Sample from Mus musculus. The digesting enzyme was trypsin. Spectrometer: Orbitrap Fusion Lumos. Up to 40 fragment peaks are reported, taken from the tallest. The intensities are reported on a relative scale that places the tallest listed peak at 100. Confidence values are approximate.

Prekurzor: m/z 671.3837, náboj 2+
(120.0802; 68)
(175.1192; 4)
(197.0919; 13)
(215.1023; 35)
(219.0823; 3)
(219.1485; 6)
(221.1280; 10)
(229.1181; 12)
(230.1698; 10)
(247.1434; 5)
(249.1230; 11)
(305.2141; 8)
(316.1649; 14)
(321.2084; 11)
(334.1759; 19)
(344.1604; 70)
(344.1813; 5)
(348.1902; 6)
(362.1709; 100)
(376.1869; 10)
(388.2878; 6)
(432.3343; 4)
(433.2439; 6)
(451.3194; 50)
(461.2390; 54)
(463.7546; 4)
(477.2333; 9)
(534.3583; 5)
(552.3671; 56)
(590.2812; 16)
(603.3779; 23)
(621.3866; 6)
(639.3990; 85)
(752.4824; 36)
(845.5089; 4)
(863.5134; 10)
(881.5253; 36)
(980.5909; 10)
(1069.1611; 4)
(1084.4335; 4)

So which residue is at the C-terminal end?
The residue is lysine (K).

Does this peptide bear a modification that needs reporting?
Yes, the peptide is modified: acetylation on the N-terminus and a TMTpro tag on K9.

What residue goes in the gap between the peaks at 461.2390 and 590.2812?
For a gap of 129.0422, the match is glutamate (E), with residue mass 129.0426.

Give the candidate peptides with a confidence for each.
(ac)-ATFVELSTK(tmtpro)
Confidence: 99%

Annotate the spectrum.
[(120.0802, "immonium F"), (197.0919, "b_2-H2O"), (215.1023, "b_2"), (219.1485, "internal FV-CO"), (221.1280, "internal TF-CO"), (229.1181, "internal VE"), (247.1434, "internal FV"), (249.1230, "internal TF"), (305.2141, "cleaved tag"), (334.1759, "a_3"), (344.1604, "b_3-H2O"), (348.1902, "internal TFV"), (362.1709, "b_3"), (376.1869, "internal FVE"), (433.2439, "a_4"), (451.3194, "y_1"), (461.2390, "b_4"), (477.2333, "internal TFVE"), (534.3583, "y_2-H2O"), (552.3671, "y_2"), (590.2812, "b_5"), (621.3866, "y_3-H2O"), (639.3990, "y_3"), (752.4824, "y_4"), (863.5134, "y_5-H2O"), (881.5253, "y_5"), (980.5909, "y_6")]

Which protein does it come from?
Aldo-keto reductase family 1 member B7 (Akr1b7, P21300), residues 2 to 10 (other genes whose proteins hold it: 1).

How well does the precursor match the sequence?
Computed m/z 671.3829, giving +1.2 ppm error.

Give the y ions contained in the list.
y1, y2, y3, y4, y5 and y6.

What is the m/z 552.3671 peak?
Identity of m/z 552.3671: y_2 - the last 2 residues (TK), charge 1+.